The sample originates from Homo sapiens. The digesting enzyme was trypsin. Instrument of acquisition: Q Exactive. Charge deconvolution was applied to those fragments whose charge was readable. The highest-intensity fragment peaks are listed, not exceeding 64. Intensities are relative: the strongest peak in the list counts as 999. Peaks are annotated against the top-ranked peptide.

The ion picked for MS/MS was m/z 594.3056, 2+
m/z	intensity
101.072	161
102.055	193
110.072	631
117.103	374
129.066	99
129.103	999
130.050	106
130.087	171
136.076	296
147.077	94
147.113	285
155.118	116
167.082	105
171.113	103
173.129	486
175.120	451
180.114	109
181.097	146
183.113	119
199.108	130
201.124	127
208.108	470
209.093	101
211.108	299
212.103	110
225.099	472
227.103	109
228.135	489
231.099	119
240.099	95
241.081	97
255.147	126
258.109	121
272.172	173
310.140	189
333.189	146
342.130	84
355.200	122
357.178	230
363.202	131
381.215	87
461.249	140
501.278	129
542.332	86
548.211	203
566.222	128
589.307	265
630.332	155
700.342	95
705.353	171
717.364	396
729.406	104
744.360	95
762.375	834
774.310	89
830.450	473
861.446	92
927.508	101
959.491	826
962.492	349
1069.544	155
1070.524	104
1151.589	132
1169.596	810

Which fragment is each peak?
175.120 y1+ +R; 272.172 y2+ +P; 705.353 y7+; 762.375 y8+ +G; 861.446 y9+ +V; 962.492 y10+ +T; 255.147 y2-NH3+; 744.360 y8-H2O+; 208.108 b2-H2O+; 209.093 b2-NH3+; 310.140 b3-NH3+; 101.072 a1+; 355.200 internal PTVG

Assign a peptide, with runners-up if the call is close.
QPTVGGTSSTPR
Match confidence: 99%